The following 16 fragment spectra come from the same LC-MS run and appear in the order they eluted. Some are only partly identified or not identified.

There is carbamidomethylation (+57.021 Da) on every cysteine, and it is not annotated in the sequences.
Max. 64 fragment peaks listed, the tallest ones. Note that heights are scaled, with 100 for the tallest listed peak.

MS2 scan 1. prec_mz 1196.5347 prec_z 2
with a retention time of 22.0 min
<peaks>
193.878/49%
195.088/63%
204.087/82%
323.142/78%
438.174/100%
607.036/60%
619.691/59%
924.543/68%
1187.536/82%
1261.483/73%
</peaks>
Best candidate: GHQDPSQATGTTGSSVSCTEEKK, probability 60%
Measured neutral mass: 2391.055 Da
Peaks accounted for: b2 +GH (195.088) | b3 +Q (323.142) | b4 +D (438.174) | p-H2O++ (1187.536)

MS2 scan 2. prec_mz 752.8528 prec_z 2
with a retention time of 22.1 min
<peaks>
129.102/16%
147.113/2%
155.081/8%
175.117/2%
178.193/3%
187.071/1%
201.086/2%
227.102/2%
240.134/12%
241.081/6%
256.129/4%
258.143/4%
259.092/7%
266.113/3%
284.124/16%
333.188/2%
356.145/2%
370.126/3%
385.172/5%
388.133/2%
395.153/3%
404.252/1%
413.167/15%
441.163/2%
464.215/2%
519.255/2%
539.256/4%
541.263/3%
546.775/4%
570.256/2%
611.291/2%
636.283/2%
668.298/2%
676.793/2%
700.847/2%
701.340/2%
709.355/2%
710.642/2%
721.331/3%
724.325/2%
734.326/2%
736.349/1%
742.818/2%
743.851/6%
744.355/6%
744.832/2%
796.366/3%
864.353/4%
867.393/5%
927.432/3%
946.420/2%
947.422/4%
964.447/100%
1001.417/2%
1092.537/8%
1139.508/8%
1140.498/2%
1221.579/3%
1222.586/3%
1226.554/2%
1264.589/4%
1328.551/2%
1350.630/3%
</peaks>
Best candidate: GPEEKPAQESNYR, probability 99%
Calculated mass: 1503.6954 Da
Error: -2.9 ppm
Backbone bonds with an ion: 9 of 12
Protein: Sodium-dependent phosphate transporter 2 (SLC20A2, Q08357)
Protein's organism: Homo sapiens
Measured neutral mass: 1503.691 Da
Peaks accounted for: y1 +R (175.117) | y4 +SNY (539.256) | y5 +E (668.298) | y6 +Q (796.366) | y7 +A (867.393) | y8 +P (964.447) | y9 +K (1092.537) | y9++ (546.775) | y10 +E (1221.579) | y10++ (611.291) | y11 +E (1350.630) | b2 +GP (155.081) | b3 +E (284.124) | b4 +E (413.167) | b5 +K (541.263) | b7 +PA (709.355) | y8-H2O (946.420) | y8-NH3 (947.422) | b3-H2O (266.113) | b4-H2O (395.153) | a3 (256.129) | a4 (385.172) | p-H2O++ (743.851) | PE internal (227.102) | EK-H2O internal (240.134) | EK internal (258.143) | PEE internal (356.145) | p-H2O++ isotope (744.355) | y10 isotope (1222.586)
Likely also present: EEEAAGGEEESPDSSPHGEASR, 3+, precursor 752.97. Ions: b2 (259.092) | y3 (333.188) | b3 (388.133) | y5 (519.255) | y9 (927.432) | y11 (1139.508)

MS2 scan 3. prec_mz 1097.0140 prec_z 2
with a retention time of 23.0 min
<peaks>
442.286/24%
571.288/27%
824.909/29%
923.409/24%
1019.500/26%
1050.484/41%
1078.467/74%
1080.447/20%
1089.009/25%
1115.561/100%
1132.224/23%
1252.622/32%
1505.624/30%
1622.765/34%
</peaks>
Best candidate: SLCEQVSHHPPAAAHHAESK, probability 60%
Measured neutral mass: 2192.013 Da
Peaks accounted for: y5 (571.288) | y11 (1115.561) | y12 +H (1252.622) | b9 (1078.467) | b15 (1622.765) | b8-H2O (923.409) | a9 (1050.484)

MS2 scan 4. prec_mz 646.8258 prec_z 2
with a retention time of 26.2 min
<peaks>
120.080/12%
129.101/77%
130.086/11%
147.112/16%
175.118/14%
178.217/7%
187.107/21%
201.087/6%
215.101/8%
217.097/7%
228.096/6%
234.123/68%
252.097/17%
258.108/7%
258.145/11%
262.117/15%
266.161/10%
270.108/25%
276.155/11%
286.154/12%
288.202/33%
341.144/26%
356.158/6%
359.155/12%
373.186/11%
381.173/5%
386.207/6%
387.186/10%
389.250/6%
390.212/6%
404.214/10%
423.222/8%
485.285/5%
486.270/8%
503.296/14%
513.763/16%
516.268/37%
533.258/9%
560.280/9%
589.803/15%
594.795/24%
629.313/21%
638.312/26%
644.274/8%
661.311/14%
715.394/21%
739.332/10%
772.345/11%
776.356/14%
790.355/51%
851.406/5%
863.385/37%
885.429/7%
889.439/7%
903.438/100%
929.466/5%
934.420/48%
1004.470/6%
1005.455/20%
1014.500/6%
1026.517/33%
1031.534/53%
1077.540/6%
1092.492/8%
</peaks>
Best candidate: NFKLEQEQEK, probability 99%
Calculated mass: 1291.6408 Da
Error: -2.9 ppm
Backbone bonds with an ion: 9 of 9
Protein: Oxysterol-binding protein-related protein 1 (OSBPL1A, Q9BXW6)
Protein's organism: Homo sapiens
Measured neutral mass: 1291.637 Da
Peaks accounted for: y1 +K (147.112) | y2 +E (276.155) | y3 +Q (404.214) | y4 +E (533.258) | y5 +Q (661.311) | y6 +E (790.355) | y7 +L (903.438) | y8 +K (1031.534) | y8++ (516.268) | y9++ +F (589.803) | b2 +NF (262.117) | b3 +K (390.212) | b4 +L (503.296) | b7 +EQE (889.439) | y1-H2O (129.101) | y1-NH3 (130.086) | y2-H2O (258.145) | y3-NH3 (387.186) | y6-H2O (772.345) | y7-H2O (885.429) | y8-NH3 (1014.500) | b3-NH3 (373.186) | b4-H2O (485.285) | b4-NH3 (486.270) | a2 (234.123) | p-NH3++ (638.312) | EQ internal (258.108) | FKL internal (389.250) | imm(F) (120.080)

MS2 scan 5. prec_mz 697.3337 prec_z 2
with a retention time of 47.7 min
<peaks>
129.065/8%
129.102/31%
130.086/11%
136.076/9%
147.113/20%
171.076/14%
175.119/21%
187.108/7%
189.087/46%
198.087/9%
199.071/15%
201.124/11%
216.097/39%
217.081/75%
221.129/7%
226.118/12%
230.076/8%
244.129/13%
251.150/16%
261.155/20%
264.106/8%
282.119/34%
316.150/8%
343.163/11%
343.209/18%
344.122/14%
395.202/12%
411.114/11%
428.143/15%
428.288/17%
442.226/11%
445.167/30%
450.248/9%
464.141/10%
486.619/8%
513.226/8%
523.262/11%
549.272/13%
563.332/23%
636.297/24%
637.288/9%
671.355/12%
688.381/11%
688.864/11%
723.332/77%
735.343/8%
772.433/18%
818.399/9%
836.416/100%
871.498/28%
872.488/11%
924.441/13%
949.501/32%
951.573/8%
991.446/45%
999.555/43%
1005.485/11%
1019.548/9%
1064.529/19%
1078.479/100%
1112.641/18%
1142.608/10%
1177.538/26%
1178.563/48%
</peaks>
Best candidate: TNNDILSSCEIK, probability 99%
Calculated mass: 1392.6555 Da
Error: -1.9 ppm
Backbone bonds with an ion: 8 of 11
Protein: Syntaxin-binding protein 4 (STXBP4, Q6ZWJ1)
Protein's organism: Homo sapiens
Measured neutral mass: 1392.653 Da
Peaks accounted for: y1 +K (147.113) | y4 +CEI (549.272) | y5 +S (636.297) | y6 +S (723.332) | y7 +L (836.416) | y8 +I (949.501) | y9 +D (1064.529) | y10 +N (1178.563) | b2 +TN (216.097) | b4 +ND (445.167) | y1-H2O (129.102) | y1-NH3 (130.086) | y7-H2O (818.399) | b2-H2O (198.087) | b2-NH3 (199.071) | b4-NH3 (428.143) | NDI internal (343.163) | NND internal (344.122) | SSCE internal (464.141)

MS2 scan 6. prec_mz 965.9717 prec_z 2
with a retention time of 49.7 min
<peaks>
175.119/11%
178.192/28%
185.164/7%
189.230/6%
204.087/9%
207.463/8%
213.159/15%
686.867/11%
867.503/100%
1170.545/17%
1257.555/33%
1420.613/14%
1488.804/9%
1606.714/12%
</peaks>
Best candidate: IVIGQYSSGPSETNHWR, probability 90%
Calculated mass: 1929.9333 Da
Error: -2.3 ppm
Backbone bonds with an ion: 4 of 16
Protein: Synaptotagmin-17 (SYT17, Q9BSW7)
Protein's organism: Homo sapiens
Measured neutral mass: 1929.929 Da
Peaks accounted for: y1 +R (175.119) | y11 (1257.555) | y12 +Y (1420.613) | b2 +IV (213.159) | a2 (185.164)

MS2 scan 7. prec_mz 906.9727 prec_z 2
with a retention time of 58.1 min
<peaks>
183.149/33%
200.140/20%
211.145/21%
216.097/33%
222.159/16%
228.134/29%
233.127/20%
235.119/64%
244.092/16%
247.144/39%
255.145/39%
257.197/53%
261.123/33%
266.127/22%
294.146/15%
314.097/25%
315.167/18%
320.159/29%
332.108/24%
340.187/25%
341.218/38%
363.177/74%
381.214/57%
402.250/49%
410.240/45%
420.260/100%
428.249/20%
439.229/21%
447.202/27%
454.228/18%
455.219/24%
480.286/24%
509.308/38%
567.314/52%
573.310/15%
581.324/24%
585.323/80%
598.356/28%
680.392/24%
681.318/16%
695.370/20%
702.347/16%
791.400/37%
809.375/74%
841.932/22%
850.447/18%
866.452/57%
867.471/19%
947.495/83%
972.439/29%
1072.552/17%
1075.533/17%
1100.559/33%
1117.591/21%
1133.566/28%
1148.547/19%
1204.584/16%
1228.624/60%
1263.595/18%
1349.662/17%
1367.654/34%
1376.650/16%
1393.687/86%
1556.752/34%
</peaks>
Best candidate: KKYPYWPHQPIENL, probability 99%
Calculated mass: 1811.9359 Da
Error: -2.8 ppm
Backbone bonds with an ion: 7 of 13
Protein: ATP synthase peripheral stalk subunit d, mitochondrial (ATP5PD, O75947)
Protein's organism: Homo sapiens
Measured neutral mass: 1811.931 Da
Peaks accounted for: y5 (585.323) | y7 +HQ (850.447) | y8 +P (947.495) | y9 +W (1133.566) | y11 +PY (1393.687) | y12 +Y (1556.752) | b2 +KK (257.197) | b3 +Y (420.260) | b6 +PYW (866.452) | b8 +PH (1100.559) | b9 +Q (1228.624) | y2-H2O (228.134) | y5-H2O (567.314) | y6-H2O (695.370) | y11-NH3 (1376.650) | b3-H2O (402.250) | PIE internal (340.187) | PHQ internal (363.177) | PYW internal (447.202) | PIEN internal (454.228) | PHQPI internal (573.310) | PYWPH internal (681.318) | PYWPHQ internal (809.375)

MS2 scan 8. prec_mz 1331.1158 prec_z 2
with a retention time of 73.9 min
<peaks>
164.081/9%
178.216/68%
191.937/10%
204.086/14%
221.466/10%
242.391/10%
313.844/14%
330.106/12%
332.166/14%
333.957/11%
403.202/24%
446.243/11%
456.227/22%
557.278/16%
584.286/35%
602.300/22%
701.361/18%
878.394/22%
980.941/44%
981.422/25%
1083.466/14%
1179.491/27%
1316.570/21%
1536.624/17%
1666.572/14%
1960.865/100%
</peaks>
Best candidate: SIMAAAGVPVVEGYHGEDQSDQCLK, probability 90%
Calculated mass: 2660.2211 Da
Error: -1.5 ppm
Backbone bonds with an ion: 8 of 24
Protein: Methylcrotonoyl-CoA carboxylase subunit alpha, mitochondrial (MCCC1, Q96RQ3)
Protein's organism: Homo sapiens
Measured neutral mass: 2660.217 Da
Peaks accounted for: y7 (878.394) | y10 +GED (1179.491) | y11 +H (1316.570) | y13 +GY (1536.624) | y17 (1960.865) | y17++ (980.941) | b3 +SIM (332.166) | b4 +A (403.202) | b7 +AAG (602.300) | b8 +V (701.361) | b5-H2O (456.227) | b7-H2O (584.286)

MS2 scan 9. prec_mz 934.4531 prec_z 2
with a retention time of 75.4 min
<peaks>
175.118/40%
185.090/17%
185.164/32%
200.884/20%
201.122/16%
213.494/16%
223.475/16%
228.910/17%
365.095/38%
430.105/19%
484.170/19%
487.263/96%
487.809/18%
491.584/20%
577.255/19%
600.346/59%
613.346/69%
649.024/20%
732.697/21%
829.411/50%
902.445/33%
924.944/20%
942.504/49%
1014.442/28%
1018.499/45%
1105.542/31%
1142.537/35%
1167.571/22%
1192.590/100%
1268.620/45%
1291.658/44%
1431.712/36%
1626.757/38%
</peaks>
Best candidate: LVCGM(+15.99)VSYLNDLPSQR, probability 90%
Calculated mass: 1866.8968 Da
Error: -2.8 ppm
Backbone bonds with an ion: 7 of 15
Protein: Peroxisomal acyl-coenzyme A oxidase 1 (ACOX1, Q15067)
Protein's organism: Homo sapiens
Measured neutral mass: 1866.892 Da
Peaks accounted for: y1 +R (175.118) | y4 +PSQ (487.263) | y5 +L (600.346) | y7 +ND (829.411) | y8 +L (942.504) | y10 +SY (1192.590) | y11 +V (1291.658) | b5 (577.255) | y13-CH4SO (1431.712) | a2 (185.164) | PS internal (185.090) | CGM(+15.99) internal (365.095)

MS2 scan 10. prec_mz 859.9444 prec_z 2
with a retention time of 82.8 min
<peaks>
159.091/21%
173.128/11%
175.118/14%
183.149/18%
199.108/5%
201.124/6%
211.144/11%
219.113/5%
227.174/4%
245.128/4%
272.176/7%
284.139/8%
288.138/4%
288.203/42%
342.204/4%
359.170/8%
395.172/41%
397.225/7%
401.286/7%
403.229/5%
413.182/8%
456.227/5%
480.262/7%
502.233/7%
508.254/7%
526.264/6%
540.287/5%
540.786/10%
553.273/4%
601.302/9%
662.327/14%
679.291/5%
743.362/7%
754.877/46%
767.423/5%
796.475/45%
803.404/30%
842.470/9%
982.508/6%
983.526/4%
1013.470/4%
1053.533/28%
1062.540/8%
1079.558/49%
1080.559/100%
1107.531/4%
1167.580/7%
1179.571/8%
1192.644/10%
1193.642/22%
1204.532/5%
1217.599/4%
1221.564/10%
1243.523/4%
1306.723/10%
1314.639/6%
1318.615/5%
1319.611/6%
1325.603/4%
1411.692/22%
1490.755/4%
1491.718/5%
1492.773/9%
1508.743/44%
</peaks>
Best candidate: IPPPFNPNVAGPDDIR, probability 99%
Calculated mass: 1717.8788 Da
Error: -2.6 ppm
Backbone bonds with an ion: 10 of 15
Protein: Serine/threonine-protein kinase Sgk3 (SGK3, Q96BR1)
Protein's organism: Homo sapiens
Measured neutral mass: 1717.874 Da
Peaks accounted for: y1 +R (175.118) | y2 +I (288.203) | y3 +D (403.229) | y7 (743.362) | y10 +PNV (1053.533) | y11 +N (1167.580) | y12 +F (1314.639) | y13 +P (1411.692) | y14 +P (1508.743) | y14++ (754.877) | y15++ +P (803.404) | b2 +IP (211.144) | y14-NH3 (1491.718) | a2 (183.149) | PFN internal (359.170) | PPFN internal (456.227) | PPPFN internal (553.273)

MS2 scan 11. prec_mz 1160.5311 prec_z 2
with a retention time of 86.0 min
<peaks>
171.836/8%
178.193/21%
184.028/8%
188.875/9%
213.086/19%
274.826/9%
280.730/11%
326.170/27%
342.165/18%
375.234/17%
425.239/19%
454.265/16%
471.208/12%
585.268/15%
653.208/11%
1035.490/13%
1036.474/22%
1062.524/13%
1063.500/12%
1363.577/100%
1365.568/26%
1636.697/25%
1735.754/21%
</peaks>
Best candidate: MKPDIVCIPDDADMGTADSLR, probability 90%
Calculated mass: 2319.0545 Da
Error: -3.0 ppm
Backbone bonds with an ion: 5 of 20
Protein: Translation initiation factor eIF2B subunit gamma (EIF2B3, Q9NR50)
Protein's organism: Homo sapiens
Measured neutral mass: 2319.048 Da
Peaks accounted for: y3 +SLR (375.234) | y10 (1036.474) | y13 +PDD (1363.577) | y15 +CI (1636.697) | y16 +V (1735.754) | PD internal (213.086) | PDI internal (326.170) | PDIV internal (425.239) | KPDI internal (454.265) | PDIVC internal (585.268)

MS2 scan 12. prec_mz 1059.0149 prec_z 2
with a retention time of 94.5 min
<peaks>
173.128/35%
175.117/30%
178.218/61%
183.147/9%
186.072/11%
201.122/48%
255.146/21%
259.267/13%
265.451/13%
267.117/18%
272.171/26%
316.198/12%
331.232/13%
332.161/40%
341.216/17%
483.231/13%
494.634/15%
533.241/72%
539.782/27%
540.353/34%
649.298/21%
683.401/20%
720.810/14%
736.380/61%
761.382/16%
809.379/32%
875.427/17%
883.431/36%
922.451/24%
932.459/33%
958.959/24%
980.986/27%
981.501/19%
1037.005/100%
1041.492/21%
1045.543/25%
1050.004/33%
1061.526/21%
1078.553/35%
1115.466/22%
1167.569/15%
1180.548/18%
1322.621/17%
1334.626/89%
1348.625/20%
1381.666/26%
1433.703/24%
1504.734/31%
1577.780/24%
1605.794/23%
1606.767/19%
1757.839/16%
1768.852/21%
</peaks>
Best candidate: TVMYTAVGSEWRPFGYPR, probability 90%
Calculated mass: 2116.0200 Da
Error: -2.3 ppm
Backbone bonds with an ion: 7 of 17
Protein: Mitochondrial chaperone BCS1 (BCS1L, Q9Y276)
Protein's organism: Homo sapiens
Measured neutral mass: 2116.015 Da
Peaks accounted for: y1 +R (175.117) | y2 +P (272.171) | y6 (736.380) | y8 +WR (1078.553) | y13++ (761.382) | y16++ +MYT (958.959) | b2 +TV (201.122) | b3 +M (332.161) | b12 (1381.666) | y2-NH3 (255.146) | y8-NH3 (1061.526) | y11-NH3 (1334.626) | y12-NH3 (1433.703) | y13-NH3 (1504.734) | y14-NH3 (1605.794) | y15-NH3 (1768.852) | b6-H2O (649.298) | a2 (173.128) | p-H2O++ (1050.004)

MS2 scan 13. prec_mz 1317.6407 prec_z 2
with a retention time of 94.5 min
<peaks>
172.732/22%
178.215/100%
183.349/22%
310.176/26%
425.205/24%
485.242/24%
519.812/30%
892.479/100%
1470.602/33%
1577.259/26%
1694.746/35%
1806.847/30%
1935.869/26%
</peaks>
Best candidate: NLADATIEINTDDNLEPELKDYK, probability 60%
Measured neutral mass: 2633.267 Da
Peaks accounted for: y2 +YK (310.176) | y3 +D (425.205) | y7 (892.479) | y15 (1806.847) | b5 (485.242)

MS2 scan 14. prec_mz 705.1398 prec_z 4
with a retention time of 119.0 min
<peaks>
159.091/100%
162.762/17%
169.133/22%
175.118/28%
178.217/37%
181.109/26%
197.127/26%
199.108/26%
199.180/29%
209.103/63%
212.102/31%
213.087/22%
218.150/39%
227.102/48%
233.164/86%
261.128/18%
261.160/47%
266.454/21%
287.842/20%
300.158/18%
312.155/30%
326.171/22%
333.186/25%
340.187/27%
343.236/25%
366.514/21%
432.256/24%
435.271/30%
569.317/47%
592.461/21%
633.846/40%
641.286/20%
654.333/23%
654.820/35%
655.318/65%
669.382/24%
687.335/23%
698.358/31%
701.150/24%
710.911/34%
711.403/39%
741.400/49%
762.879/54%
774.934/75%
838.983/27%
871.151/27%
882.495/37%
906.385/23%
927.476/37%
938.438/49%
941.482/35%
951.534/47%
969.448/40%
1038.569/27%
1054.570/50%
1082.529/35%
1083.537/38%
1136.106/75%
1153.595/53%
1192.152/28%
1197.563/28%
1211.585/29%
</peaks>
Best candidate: HALIIYDDLSKQAVAYRQMSLLLR, probability 90%
Calculated mass: 2816.5371 Da
Error: -2.5 ppm
Backbone bonds with an ion: 8 of 23
Protein: ATP synthase F(1) complex subunit alpha, mitochondrial (ATP5F1A, P25705)
Protein's organism: Homo sapiens
Measured neutral mass: 2816.530 Da
Peaks accounted for: y1 +R (175.118) | y12++ (710.911) | y13++ +Q (774.934) | y14++ +K (838.983) | y15++ +S (882.495) | y20++ (1192.152) | b2 +HA (209.103) | b4 +LI (435.271) | b8 (941.482) | b9 +L (1054.570) | a2 (181.109)

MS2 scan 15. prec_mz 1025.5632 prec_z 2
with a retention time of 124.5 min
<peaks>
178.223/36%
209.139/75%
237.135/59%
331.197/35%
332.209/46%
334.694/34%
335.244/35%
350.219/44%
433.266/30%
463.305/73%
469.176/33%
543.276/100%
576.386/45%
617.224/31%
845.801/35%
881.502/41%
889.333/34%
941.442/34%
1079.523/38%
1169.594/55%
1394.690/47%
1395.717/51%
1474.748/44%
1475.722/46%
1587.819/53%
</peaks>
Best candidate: HVLLLGFTPLSESIPDSPK, probability 90%
Calculated mass: 2049.1146 Da
Error: -1.4 ppm
Backbone bonds with an ion: 7 of 18
Protein: Fatty acid hydroxylase domain-containing protein 2 (FAXDC2, Q96IV6)
Protein's organism: Homo sapiens
Measured neutral mass: 2049.112 Da
Peaks accounted for: y3 +SPK (331.197) | y5 +PD (543.276) | y11 (1169.594) | y14 +GFT (1474.748) | y15 +L (1587.819) | b2 +HV (237.135) | b3 +L (350.219) | b4 +L (463.305) | b5 +L (576.386) | y9-H2O (941.442) | b3-H2O (332.209) | a2 (209.139)

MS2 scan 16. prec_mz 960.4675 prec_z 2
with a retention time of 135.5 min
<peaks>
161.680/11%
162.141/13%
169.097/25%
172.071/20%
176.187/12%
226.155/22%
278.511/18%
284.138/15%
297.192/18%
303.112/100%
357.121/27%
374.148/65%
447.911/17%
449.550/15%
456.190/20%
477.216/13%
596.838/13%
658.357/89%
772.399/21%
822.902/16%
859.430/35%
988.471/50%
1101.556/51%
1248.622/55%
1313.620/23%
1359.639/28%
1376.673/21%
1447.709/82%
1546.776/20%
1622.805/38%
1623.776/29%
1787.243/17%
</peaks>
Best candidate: NGMAVAQFLESNPWVEK, probability 99%
Calculated mass: 1918.9247 Da
Error: -2.2 ppm
Backbone bonds with an ion: 12 of 16
Protein: Cystathionine gamma-lyase (CTH, P32929)
Protein's organism: Homo sapiens
Measured neutral mass: 1918.920 Da
Peaks accounted for: y5 (658.357) | y6 +N (772.399) | y7 +S (859.430) | y8 +E (988.471) | y9 +L (1101.556) | y10 +F (1248.622) | y11 +Q (1376.673) | y12 +A (1447.709) | y13 +V (1546.776) | b2 +NG (172.071) | b3 +M (303.112) | b4 +A (374.148) | b13 (1359.639) | b4-NH3 (357.121) | b5-NH3 (456.190) | PW internal (284.138)

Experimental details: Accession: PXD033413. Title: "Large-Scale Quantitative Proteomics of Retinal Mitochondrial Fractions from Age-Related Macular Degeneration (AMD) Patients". The specimen is from Homo sapiens. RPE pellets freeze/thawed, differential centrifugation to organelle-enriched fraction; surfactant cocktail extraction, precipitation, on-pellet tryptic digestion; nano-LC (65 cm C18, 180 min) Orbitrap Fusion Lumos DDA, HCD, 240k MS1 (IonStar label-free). Conditions of this sample: material: retinal pigment epithelium, organelle-enriched fraction; clinical group: no AMD (Minnesota Grading System stage 1). The digestion used trypsin. MS/MS acquired on Orbitrap Fusion Lumos.